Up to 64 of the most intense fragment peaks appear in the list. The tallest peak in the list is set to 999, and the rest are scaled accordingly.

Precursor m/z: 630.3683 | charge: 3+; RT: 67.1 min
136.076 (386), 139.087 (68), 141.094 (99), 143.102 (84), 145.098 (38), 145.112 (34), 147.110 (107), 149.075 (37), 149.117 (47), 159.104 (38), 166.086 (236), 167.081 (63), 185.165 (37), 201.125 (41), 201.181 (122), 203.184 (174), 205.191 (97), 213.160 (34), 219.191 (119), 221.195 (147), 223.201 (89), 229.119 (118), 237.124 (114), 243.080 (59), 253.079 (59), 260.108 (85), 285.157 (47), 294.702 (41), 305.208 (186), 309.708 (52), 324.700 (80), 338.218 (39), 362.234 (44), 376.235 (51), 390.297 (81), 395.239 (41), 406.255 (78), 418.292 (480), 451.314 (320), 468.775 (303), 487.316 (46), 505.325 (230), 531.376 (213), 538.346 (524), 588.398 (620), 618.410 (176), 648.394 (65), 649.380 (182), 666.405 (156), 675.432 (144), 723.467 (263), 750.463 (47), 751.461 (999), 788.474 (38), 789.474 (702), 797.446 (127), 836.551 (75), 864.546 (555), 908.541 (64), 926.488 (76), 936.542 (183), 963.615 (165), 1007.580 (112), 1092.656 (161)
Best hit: (itraq8)-ILGYIVEMQSK(itraq8)
Confidence in the match: 99%
Close rivals: none in contention
Molecular formula: C72[13C]14H145N19[15N]2O23S; Calculated mass: 1888.0953 Da; Bond coverage: 10 of 10; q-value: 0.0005; Order not fixed by the main ion series: none
Identified fragments:
136.076 386 imm(Y)
139.087 68 ?
141.094 99 ?
143.102 84 ?
145.098 38 ?
145.112 34 ?
147.110 107 ?
149.075 37 ?
149.117 47 ?
159.104 38 ?
166.086 236 ?
167.081 63 ?
185.165 37 internal-IV-CO
201.125 41 ?
201.181 122 ?
203.184 174 ?
205.191 97 ?
213.160 34 internal-IV
219.191 119 ?
221.195 147 ?
223.201 89 ?
229.119 118 internal-VE
237.124 114 ?
243.080 59 ?
253.079 59 ?
260.108 85 ?
285.157 47 ?
294.702 41 ?
305.208 186 ?
309.708 52 ?
324.700 80 y3-H2O++
338.218 39 ?
362.234 44 ?
376.235 51 ?
390.297 81 a1+
395.239 41 ?
406.255 78 ?
418.292 480 b1+
451.314 320 y1+
468.775 303 ?
487.316 46 ?
505.325 230 ?
531.376 213 b2+
538.346 524 y2+
588.398 620 b3+
618.410 176 ?
648.394 65 y3-H2O+
649.380 182 y3-NH3+
666.405 156 y3+
675.432 144 ?
723.467 263 a4+
750.463 47 ?
751.461 999 b4+
788.474 38 ?
789.474 702 ?
797.446 127 y4+
836.551 75 a5+
864.546 555 b5+
908.541 64 ?
926.488 76 y5+
936.542 183 ?
963.615 165 b6+
1007.580 112 ?
1092.656 161 b7+

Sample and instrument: The sample originates from Sus scrofa domesticus. Sample conditions: run type: fraction series; strain: Duroc x Landrace x Large White crossbred; material: longissimus dorsi skeletal muscle; multiplexed diets: control (1.31% lysine), lysine deficiency (0.83% lysine), lysine rescue, pooled reference; fraction: 10. Digestion enzyme: trypsin. Data were collected with HCD fragmentation on Orbitrap Fusion.